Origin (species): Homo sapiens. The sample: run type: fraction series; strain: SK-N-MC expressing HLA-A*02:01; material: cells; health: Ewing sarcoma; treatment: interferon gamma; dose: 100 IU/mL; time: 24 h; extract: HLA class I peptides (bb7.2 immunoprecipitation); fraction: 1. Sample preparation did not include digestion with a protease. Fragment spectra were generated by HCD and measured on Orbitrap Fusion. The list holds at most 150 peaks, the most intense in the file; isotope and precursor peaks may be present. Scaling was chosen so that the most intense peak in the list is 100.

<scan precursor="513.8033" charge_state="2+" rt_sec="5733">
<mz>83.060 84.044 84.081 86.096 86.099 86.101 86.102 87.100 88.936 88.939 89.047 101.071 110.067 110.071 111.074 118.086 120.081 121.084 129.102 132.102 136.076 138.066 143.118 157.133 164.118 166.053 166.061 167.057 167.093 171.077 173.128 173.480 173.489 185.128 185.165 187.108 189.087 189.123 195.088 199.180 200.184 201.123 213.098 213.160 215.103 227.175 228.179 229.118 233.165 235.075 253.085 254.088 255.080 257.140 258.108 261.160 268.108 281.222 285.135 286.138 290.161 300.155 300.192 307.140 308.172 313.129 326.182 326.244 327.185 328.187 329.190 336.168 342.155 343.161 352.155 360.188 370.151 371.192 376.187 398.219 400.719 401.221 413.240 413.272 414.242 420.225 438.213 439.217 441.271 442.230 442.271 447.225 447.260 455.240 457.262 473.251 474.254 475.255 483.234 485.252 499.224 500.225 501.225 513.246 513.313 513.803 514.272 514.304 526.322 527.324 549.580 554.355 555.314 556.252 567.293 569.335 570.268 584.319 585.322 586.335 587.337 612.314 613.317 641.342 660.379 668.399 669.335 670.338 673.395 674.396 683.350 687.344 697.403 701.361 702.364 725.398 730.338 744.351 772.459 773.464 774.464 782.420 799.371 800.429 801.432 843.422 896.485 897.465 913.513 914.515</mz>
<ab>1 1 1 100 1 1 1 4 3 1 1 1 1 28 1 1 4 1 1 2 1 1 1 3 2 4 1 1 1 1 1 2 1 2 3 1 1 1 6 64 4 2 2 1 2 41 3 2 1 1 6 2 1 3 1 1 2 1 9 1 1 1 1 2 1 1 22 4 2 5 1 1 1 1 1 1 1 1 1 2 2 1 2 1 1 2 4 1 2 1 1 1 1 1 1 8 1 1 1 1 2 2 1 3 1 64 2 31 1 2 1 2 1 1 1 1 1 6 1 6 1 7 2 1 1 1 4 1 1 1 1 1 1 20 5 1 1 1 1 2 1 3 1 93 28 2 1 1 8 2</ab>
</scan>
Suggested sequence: IIVDIFHGL
Probability: 99%
Also possible: none close
PTMs: none
Monoisotopic mass: 1025.5910 Da
Precursor error: +1.1 ppm
Intensity explained: 82%
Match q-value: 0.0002
Source protein: Ubiquitin carboxyl-terminal hydrolase 15 (USP15, Q9Y4E8)
Position in protein: 433-441
Species: Homo sapiens
Observed mass: 1025.592 Da
Residues whose order the peaks leave open: none
Labelled peaks:
86.096,immonium L/I
110.071,immonium H
111.074,immonium H+i
120.081,immonium F
121.084,immonium F+i
132.102,y1
167.093,int(HG-CO)
185.165,int(IV-CO)
187.108,int(VD-CO)
189.123,y2
195.088,int(HG)
199.180,a2
200.184,a2+i
201.123,int(DI-CO)
213.160,int(IV)
215.103,int(VD)
227.175,b2
228.179,b2+i
229.118,int(DI)
257.140,int(FH-CO)
285.135,int(FH)
286.138,int(FH)+i
308.172,y3-H2O
326.182,y3
326.244,b3
327.185,y3+i
328.187,int(IVD)
329.190,int(IVD)+i
342.155,int(FHG)
343.161,int(FHG)+i
398.219,int(IFH)
400.719,y7^2
401.221,y7^2+i
441.271,b4
442.271,b4+i
455.240,y4-H2O
457.262,y8^2
473.251,y4
474.254,y4+i
475.255,int(VDIF)
513.246,int(DIFH)
513.803,parent^2
514.304,parent^2+i
554.355,b5
586.335,y5
587.337,y5+i
683.350,y6-H2O
701.361,y6
702.364,y6+i
782.420,y7-H2O
800.429,y7
801.432,y7+i
913.513,y8
914.515,y8+i
Likely interfering peptide: FLDALIVSM[Oxidation] (2+), giving y1 166.053, y2 253.085, b2 261.160, y3 352.155, b3 376.187, b4 447.225, b6 673.395, b7 772.459